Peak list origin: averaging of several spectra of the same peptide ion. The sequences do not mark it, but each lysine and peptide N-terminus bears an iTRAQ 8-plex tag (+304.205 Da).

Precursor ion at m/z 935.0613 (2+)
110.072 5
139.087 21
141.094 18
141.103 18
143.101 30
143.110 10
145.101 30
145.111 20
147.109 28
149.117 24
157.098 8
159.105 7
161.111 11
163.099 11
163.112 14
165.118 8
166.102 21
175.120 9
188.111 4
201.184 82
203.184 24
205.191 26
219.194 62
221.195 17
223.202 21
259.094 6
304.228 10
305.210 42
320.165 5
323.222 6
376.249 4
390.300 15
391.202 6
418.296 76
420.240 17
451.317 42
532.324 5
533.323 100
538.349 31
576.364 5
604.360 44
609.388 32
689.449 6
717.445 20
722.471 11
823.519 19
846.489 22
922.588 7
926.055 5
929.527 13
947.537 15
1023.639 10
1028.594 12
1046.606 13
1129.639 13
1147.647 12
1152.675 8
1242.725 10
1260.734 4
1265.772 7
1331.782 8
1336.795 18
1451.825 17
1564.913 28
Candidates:
  IN(+0.98)ALETVTIASK | near certain
Molecular formula: C69[13C]14H145N19[15N]2O26 | Intensity explained: 51% | Protein: Large ribosomal subunit protein bL9 (rplI, P0A7R1) | Position in protein: 72-83 | Residues whose order the peaks leave open: none
Peak annotations: {"b2": 533.323, "b1": 418.296, "b3": 604.360, "y1": 451.317, "tag ion": 305.210, "y3": 609.388, "y2": 538.349, "b5": 846.489, "b4": 717.445, "y5": 823.519, "y10": 1336.795, "y11": 1451.825, "a1": 390.300, "b6": 947.537, "b8-H2O": 1129.639, "b6-H2O": 929.527, "b7": 1046.606, "b8": 1147.647, "b7-H2O": 1028.594, "y4": 722.471, "y7": 1023.639, "b9-H2O": 1242.725, "b10": 1331.782, "y8": 1152.675, "y6": 922.588, "y9": 1265.772, "a4": 689.449, "a3": 576.364, "precursor-H2O²⁺": 926.055, "b9": 1260.734}

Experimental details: Sample organism: Escherichia coli. The peptide ions were fragmented by HCD.